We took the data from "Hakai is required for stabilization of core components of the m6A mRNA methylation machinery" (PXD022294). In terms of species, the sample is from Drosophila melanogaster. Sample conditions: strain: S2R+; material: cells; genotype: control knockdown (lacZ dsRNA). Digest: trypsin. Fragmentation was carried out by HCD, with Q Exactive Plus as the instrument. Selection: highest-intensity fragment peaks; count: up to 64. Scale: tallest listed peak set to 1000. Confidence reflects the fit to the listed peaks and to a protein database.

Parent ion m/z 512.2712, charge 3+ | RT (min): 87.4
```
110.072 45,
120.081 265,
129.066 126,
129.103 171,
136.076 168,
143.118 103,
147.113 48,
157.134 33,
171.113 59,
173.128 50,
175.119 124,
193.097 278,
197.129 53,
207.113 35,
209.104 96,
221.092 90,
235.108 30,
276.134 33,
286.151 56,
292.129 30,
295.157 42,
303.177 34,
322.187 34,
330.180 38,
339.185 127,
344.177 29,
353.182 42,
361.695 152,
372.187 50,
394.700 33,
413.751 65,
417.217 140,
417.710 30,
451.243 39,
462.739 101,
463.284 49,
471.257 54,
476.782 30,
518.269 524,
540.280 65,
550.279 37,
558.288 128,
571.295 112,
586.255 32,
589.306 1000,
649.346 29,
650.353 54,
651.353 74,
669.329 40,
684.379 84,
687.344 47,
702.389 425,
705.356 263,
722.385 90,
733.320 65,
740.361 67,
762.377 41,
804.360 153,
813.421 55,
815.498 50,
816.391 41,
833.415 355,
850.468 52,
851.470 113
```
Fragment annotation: 120.081: F immonium, 129.066: b2, 175.119: y1, 207.113: internal SF-CO, 235.108: internal SF, 276.134: internal FQ, 286.151: y2-NH3, 295.157: y5^2, 303.177: y2, 344.177: b7-H2O^2, 353.182: b7^2, 372.187: b4, 417.217: y3, 471.257: b5, 518.269: y4, 540.280: b6-H2O, 558.288: b6, 571.295: y5-H2O, 589.306: y5, 684.379: y6-H2O, 687.344: b7-H2O, 702.389: y6, 705.356: b7, 813.421: y7-NH3, 816.391: b8-NH3, 833.415: b8
First choice: AGDKVSFQIATNQR
Match confidence: almost certain, 99%
PTMs: none
Formula: C65H107N21O22
Theoretical neutral mass: 1533.7900 Da
Precursor error: +1.2 ppm
Explained intensity: 60%
Backbone bonds with an ion: 11 of 13
Measured neutral mass: 1533.792 Da
Likely also present: GYAFM[Oxidation]EYK (2+), giving 147.113: y1, 221.092: b2, 292.129: b3, 586.255: y4, 733.320: y5, 804.360: y6